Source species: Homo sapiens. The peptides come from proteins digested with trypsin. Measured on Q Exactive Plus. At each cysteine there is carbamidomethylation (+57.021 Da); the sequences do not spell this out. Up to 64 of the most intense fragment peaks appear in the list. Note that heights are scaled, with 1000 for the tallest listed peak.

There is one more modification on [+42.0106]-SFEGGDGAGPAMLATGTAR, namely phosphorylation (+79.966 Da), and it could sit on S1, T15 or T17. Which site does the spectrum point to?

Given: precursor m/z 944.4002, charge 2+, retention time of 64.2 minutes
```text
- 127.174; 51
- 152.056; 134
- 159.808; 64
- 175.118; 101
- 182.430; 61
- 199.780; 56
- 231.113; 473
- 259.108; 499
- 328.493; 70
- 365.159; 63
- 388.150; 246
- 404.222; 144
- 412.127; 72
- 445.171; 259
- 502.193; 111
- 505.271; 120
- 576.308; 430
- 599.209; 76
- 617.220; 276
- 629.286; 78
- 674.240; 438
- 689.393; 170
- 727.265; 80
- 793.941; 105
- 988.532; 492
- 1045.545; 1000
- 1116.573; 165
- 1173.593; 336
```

ion(s): y6+ at 576.308, y10+ at 988.532 and y11+ at 1045.545 | fits: S1 | does not fit: T15. What is seen for y6+ at 576.308, y10+ at 988.532 and y11+ at 1045.545 fits S1 and does not fit T17. The residue carrying it is S1: [+42.0106]-S[+79.9663]FEGGDGAGPAMLATGTAR.

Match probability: 99%
Labelled peaks:
| m/z | ion |
|---|---|
| 175.118 | y1+ |
| 259.108 | b2-H3PO4+ |
| 388.150 | b3-H3PO4+ |
| 404.222 | y4+ |
| 445.171 | b4-H3PO4+ |
| 502.193 | b5-H3PO4+ |
| 505.271 | y5+ |
| 576.308 | y6+ |
| 617.220 | b6-H3PO4+ |
| 674.240 | b7-H3PO4+ |
| 689.393 | y7+ |
| 988.532 | y10+ |
| 1045.545 | y11+ |
| 1116.573 | y12+ |
| 1173.593 | y13+ |